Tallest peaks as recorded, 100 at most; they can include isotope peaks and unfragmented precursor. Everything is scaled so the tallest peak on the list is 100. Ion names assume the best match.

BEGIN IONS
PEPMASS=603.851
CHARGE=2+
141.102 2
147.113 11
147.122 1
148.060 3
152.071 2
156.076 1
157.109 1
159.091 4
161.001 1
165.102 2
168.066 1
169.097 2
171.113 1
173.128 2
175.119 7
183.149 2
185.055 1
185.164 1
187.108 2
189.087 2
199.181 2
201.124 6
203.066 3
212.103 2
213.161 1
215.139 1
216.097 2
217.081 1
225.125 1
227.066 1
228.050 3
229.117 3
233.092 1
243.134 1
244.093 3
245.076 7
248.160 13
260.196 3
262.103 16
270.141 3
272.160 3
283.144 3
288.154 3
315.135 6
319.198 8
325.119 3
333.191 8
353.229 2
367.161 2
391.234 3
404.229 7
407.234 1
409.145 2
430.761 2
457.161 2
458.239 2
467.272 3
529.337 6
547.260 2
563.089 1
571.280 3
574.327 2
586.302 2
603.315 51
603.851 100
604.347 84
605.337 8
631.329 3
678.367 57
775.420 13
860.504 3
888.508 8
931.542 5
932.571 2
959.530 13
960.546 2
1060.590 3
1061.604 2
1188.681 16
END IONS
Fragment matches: 147.113 -> y1+; 248.160 -> y2+; 319.198 -> y3+; 529.337 -> y5+; 353.229 -> b3+; 467.272 -> b4+; 678.367 -> b6+; 775.420 -> b7+; 888.508 -> b8+; 1060.590 -> b10+; 860.504 -> a8+; 603.851 -> precursor++; 212.103 -> int NP
Peptide call: RPVNPNPLATK
Match confidence: 99%
Mods: none
Formula: C53H91N17O15
Share of listed intensity explained: 40%
Bonds covered: 7 of 10
Source protein: RNA-binding protein FXR2 (FXR2, P51116)
Location: 123-133
Measured neutral mass: 1205.687 Da
Termini: one end was not made by the enzyme
Stretches of unproven order: R1-V3, P5-N6

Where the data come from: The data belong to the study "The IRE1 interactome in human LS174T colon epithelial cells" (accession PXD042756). The sample comes from Homo sapiens. Conditions of this sample: strain: LS174T; material: colon epithelial cell line. The protease here was trypsin. Instrument = Q Exactive. Note that fragments of known charge are reported as if singly charged.